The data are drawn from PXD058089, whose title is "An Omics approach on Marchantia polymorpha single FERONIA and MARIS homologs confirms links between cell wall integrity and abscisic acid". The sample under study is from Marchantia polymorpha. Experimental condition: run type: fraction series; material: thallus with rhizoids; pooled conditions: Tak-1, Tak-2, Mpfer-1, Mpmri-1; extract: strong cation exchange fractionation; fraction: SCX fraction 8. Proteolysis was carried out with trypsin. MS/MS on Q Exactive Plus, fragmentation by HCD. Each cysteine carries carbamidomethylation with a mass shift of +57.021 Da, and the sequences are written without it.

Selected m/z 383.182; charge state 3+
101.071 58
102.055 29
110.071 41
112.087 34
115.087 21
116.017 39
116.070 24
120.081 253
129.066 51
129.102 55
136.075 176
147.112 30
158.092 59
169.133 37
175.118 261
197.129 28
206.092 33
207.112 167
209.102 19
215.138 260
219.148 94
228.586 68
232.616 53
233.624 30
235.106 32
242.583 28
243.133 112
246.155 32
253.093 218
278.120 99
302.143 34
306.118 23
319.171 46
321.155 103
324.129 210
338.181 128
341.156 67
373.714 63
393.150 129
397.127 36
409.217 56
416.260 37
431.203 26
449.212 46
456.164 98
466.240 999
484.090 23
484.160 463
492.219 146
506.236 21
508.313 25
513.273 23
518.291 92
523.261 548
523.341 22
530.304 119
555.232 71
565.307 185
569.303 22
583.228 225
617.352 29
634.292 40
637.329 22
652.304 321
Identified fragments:
175.118 y1+
338.181 y2+
409.217 y3+
466.240 y4+
233.624 y4++
565.307 y5+
253.093 b2+
324.129 b3+
484.160 b4+
242.583 b4++
583.228 b5+
158.092 y1-NH3+
321.155 y2-NH3+
449.212 y4-NH3+
306.118 b3-H2O+
456.164 a4+
555.232 a5+
101.071 internal-GA-CO
129.066 internal-GA
207.112 internal-AY-CO
209.102 internal-HA
235.106 internal-AY
110.071 imm(H)
112.087 imm(R-NH3)
136.075 imm(Y)
ID: DHACVVGAYR (99%)
Molecular formula: C48H74N16O15S | Intensity explained: 54% | Backbone bonds with an ion: 8 of 9 | Species: Marchantia polymorpha | Measured neutral mass: 1146.524 Da | Stretches of unproven order: D1-H2